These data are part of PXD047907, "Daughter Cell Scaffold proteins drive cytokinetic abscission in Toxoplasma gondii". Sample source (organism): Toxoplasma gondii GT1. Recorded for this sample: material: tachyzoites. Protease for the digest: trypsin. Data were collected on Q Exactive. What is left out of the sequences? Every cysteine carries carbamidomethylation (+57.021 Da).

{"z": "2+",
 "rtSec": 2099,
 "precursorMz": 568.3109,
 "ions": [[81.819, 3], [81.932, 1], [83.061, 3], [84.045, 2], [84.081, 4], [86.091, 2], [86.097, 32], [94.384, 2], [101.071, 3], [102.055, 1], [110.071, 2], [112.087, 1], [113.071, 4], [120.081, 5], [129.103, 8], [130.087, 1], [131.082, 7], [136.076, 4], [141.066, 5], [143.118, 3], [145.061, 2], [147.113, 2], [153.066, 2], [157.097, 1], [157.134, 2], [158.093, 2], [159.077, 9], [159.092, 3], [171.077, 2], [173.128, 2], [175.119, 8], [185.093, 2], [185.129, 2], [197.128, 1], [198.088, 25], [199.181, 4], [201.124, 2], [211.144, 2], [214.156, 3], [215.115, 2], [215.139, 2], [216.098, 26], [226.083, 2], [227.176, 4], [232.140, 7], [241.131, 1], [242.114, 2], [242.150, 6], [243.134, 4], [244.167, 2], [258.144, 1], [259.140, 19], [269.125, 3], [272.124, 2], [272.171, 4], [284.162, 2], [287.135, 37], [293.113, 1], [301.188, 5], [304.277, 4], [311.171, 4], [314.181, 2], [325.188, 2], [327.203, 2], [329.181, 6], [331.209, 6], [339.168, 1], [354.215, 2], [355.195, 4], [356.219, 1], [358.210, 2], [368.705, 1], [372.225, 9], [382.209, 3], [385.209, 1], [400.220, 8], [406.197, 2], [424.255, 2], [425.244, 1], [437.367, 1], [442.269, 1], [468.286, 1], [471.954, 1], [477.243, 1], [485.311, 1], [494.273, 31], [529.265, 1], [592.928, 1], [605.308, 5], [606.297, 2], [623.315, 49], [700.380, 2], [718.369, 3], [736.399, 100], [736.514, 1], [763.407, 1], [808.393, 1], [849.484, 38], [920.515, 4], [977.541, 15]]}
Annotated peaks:
736.40  y6
623.32  y5
849.48  y7
287.14  b4
86.10  Imm-L/I
494.27  y4
216.10  b3
198.09  b3-H2O
259.14  a4
977.54  y9
159.08  b2
372.23  a5
129.10  int. VG-CO
400.22  b5
175.12  y1
131.08  a2
232.14  y2
331.21  y3
329.18  int. SGAI
242.15  int. GAI
141.07  b2-H2O
605.31  y5-H2O
243.13  int. LE
227.18  int. IL
920.52  y8
136.08  Imm-Y
199.18  int. IL-CO
269.13  b4-H2O
382.21  b5-H2O
406.20  int. LEY
157.13  int. AI-CO
84.05  Imm-E-H2O
314.18  y3-NH3
158.09  y1-NH3
185.13  int. AI
215.12  y2-NH3
215.14  int. LE-CO
145.06  int. SG
293.11  int. EY
477.24  y4-NH3
356.22  int. ILE
112.09  Imm-R-NH3
368.71  y6 2+
425.24  y7 2+
157.10  int. VG
102.06  Imm-E
Match: ASGAILEYVGR 99%
Modified residues: none; Formula: C50H82N14O16; Calculated mass: 1134.6033 Da; Precursor mass error: +3.5 ppm; Source protein: Domain K-type RNA binding proteins family protein (TGGT1_235930, A0A125YQ53); Observed mass: 1134.607 Da